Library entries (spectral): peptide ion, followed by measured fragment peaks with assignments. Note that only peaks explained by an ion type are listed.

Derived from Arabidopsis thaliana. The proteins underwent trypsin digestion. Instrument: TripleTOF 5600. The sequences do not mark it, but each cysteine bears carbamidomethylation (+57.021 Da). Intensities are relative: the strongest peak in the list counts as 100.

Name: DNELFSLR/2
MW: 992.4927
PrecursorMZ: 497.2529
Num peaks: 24
120.0803 11 imm(F)
158.0933 7 y1-NH3
175.1177 16 y1
202.0820 4 a2
212.0686 3 b2-H2O
213.0503 8 b2-NH3
230.0759 23 b2
271.1752 7 y2-NH3
288.2073 5 y2
331.1287 3 a3
341.1128 3 b3-H2O
342.0933 13 b3-NH3
359.1203 17 b3
375.2353 33 y3
455.1792 6 b4-NH3
472.2013 4 b4
504.2985 4 y4-H2O
505.2751 4 y4-NH3
522.3051 100 y4
617.3752 2 y5-H2O
619.2639 2 b5
635.3877 48 y5
746.4150 5 y6-H2O
764.4290 38 y6
Confidence: almost certain, 99%

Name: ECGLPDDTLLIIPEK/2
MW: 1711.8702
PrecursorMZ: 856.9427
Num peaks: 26
227.1029 2 int PE
290.0774 3 b2
329.0890 25 b3-H2O
347.0990 17 b3
373.2062 28 y3
432.1900 8 a4
442.1749 5 b4-H2O
460.1856 20 b4
486.2920 15 y4
599.3667 6 y5
627.3422 10 y11^2+
655.3223 14 int PDDTLL
712.4559 5 y6
847.9390 4 precursor-H2O^2+
870.3096 3 b8-H2O
983.3992 3 b9-H2O
1001.4289 3 b9
1023.6208 2 y9-H2O
1041.6115 2 y9
1096.5076 3 b10-H2O
1156.6577 4 y10
1209.5725 4 b11-H2O
1227.5974 7 b11
1253.6952 100 y11
1340.6953 5 b12
1423.7893 7 y13
Confidence: almost certain, 99%

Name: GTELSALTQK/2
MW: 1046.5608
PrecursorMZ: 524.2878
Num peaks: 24
131.0790 13 a2
141.0647 21 b2-H2O
230.1123 7 int TQ
258.1447 17 y2-NH3
270.1079 25 b3-H2O
275.1693 9 y2
288.1196 18 b3
376.2137 24 y3
383.1938 5 b4-H2O
401.2026 10 b4
489.3038 12 y4
515.2859 7 precursor-H2O^2+
541.2661 4 b6-H2O
559.2726 3 b6
560.3425 22 y5
629.3732 12 y6-H2O
647.3739 100 y6
654.3392 4 b7-H2O
672.3553 3 b7
742.4426 5 y7-H2O
743.4426 15 y7-NH3
755.3931 2 b8-H2O
760.4587 48 y7
889.5099 32 y8
Confidence: almost certain, 99%

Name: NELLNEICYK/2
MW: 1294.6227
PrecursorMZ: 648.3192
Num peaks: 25
102.0556 6 imm(E)
147.1143 5 y1
216.0984 30 a2
226.0798 10 b2-H2O
227.0688 5 b2-NH3
244.0933 67 b2
310.1768 14 y2
329.1768 6 a3
339.1629 8 b3-H2O
340.1458 8 b3-NH3
357.1752 85 b3
442.2705 5 a4
453.1771 8 y3-NH3
470.2055 49 y3
470.2635 21 b4
583.2959 25 y4
639.3189 11 precursor-H2O^2+
712.3345 26 y5
713.3524 10 b6
826.3764 100 y6
939.4609 98 y7
986.4768 4 b8
1034.5452 2 y8-H2O
1035.5090 3 y8-NH3
1052.5575 67 y8
Confidence: almost certain, 99%